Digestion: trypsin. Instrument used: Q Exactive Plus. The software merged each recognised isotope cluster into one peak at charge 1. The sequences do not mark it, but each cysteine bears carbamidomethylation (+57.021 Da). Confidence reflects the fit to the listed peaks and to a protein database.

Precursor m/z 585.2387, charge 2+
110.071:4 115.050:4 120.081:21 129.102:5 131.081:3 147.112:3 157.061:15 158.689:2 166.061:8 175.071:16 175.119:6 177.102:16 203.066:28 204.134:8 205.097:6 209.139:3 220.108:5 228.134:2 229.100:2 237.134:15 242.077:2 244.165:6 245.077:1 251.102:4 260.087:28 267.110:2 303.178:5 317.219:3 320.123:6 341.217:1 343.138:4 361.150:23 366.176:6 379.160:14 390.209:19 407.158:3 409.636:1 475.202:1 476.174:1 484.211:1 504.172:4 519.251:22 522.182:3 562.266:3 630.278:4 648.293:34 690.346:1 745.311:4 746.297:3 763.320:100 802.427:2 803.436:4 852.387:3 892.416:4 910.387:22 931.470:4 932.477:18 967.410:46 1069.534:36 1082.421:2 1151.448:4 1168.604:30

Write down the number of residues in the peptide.
It contains 10 residues.

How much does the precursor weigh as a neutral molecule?
Neutral mass: 1168.463 Da; formula: (m/z − 1.00728) × 2.

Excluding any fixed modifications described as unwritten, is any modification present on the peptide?
No modification to report.

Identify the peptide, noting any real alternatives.
SDGFDEESQR, 99%

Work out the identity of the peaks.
[(763.320, "y6"), (967.410, "y8"), (648.293, "y5"), (260.087, "b3"), (203.066, "b2"), (910.387, "y7"), (519.251, "y4"), (120.081, "imm(F)"), (390.209, "y3"), (175.071, "a2"), (177.102, "internal GF-CO"), (379.160, "a4"), (320.123, "internal DGF"), (175.119, "y1"), (205.097, "internal GF"), (303.178, "y2"), (630.278, "y5-H2O"), (745.311, "y6-H2O"), (504.172, "b5-H2O"), (407.158, "b4"), (522.182, "b5"), (746.297, "y6-NH3"), (242.077, "b3-H2O"), (475.202, "y8-H2O²⁺"), (245.077, "internal DE"), (484.211, "y8²⁺")]